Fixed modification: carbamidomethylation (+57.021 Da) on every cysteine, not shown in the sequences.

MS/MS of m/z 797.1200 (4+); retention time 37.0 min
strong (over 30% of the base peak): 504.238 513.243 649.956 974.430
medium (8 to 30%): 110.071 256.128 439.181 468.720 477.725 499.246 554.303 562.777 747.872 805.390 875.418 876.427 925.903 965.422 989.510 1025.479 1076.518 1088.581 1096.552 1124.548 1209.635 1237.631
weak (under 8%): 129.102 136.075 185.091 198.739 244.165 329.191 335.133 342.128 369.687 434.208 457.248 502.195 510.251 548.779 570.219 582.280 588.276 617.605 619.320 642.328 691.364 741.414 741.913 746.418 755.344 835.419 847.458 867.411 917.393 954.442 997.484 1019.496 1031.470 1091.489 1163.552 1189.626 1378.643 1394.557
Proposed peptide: AHREMLESAVLPPEDMSQSGPSGSHPQGPR at M+1 (confidence 90%)
Theoretical neutral mass: 3183.4826 Da; Matched intensity: 76%; Source protein: Ribosomal RNA processing protein 1 homolog B (RRP1B, Q14684); Taxon: Homo sapiens
Fragment ions: immonium H at 110.071, internal PS at 185.091, y3 at 329.191, internal PED at 342.128, b6^2 at 369.687, b7^2 at 434.208, internal PPED at 439.181, y4 at 457.248, b8-H2O^2 at 468.720, b8^2 at 477.725, b9-H2O^2 at 504.238, y10^2 at 510.251, b9^2 at 513.243, y5 at 554.303, b10^2 at 562.777, internal PPEDM at 570.219, y12^2 at 582.280, y18^3 at 617.605, b11^2 at 619.320, y19^3 at 649.956, y6 at 691.364, y15^2 at 755.344, y8 at 835.419, b7 at 867.411, y18-NH3^2 at 917.393, y18^2 at 925.903, b8 at 954.442, y19-H2O^2 at 965.422, y19^2 at 974.430, a9 at 997.484, y10 at 1019.496, b9 at 1025.479, y11 at 1076.518, a10 at 1096.552, b10 at 1124.548, y12 at 1163.552, a11 at 1209.635, b11 at 1237.631, y14 at 1378.643

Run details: This one is from Homo sapiens. Experimental condition: strain: HEK293; material: cells; extract: total proteome; method: SILAC labelling; fraction: 09. Protein cleavage by trypsin. The technique used to fragment the peptides was HCD.